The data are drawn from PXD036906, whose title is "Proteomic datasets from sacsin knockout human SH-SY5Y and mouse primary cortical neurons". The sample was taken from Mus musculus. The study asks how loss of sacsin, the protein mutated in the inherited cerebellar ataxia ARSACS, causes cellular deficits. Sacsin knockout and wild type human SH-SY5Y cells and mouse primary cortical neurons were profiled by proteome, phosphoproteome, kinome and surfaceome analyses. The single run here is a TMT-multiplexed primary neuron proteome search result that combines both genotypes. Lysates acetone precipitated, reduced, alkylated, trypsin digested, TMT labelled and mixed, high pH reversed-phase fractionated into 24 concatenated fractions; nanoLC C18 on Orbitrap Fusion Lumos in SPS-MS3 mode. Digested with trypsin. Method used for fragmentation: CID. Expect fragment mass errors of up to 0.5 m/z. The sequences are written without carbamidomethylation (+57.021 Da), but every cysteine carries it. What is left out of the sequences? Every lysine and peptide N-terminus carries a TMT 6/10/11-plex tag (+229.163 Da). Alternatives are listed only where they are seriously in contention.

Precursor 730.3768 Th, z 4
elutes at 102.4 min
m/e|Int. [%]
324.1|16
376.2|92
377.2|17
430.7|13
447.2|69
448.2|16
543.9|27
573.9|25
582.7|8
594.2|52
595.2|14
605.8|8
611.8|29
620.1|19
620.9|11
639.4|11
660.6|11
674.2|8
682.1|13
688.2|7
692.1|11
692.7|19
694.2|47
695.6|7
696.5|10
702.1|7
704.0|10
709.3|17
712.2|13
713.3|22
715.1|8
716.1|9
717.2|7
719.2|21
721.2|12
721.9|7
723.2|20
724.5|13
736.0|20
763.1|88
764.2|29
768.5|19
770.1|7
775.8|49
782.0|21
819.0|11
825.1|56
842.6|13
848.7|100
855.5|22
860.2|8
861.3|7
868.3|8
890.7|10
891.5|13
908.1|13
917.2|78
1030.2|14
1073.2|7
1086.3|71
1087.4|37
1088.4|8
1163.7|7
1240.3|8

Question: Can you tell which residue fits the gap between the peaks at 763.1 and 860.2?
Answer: With a residue mass of 97.1, proline (P) matches the gap of 97.1.

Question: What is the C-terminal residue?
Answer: Lysine, i.e. K.

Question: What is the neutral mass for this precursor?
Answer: The neutral mass is 2917.478 Da, from (m/z − 1.00728) × 4.

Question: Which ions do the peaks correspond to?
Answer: 376.2 y1+ | 763.1 b5+ | 917.2 y14++ | 1086.3 b8+ | 447.2 y2+ | 594.2 y3+ | 1087.4 b8+ 13C | 764.2 b5+ 13C | 723.2 y4+ | 736.0 b12++ | 692.7 b11++ | 768.5 y11++ | 377.2 y1+ 13C | 1030.2 y16++ | 595.2 y3+ 13C | 430.7 b6++ | 819.0 b14-H2O++ | 860.2 b6+ | 868.3 y13++

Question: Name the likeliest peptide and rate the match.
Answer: AFADEPPEPEASPSLWEIEFAK [0.99]

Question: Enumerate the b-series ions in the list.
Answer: b5, b6, b8, b11 and b12.

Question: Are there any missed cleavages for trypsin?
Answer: It has none.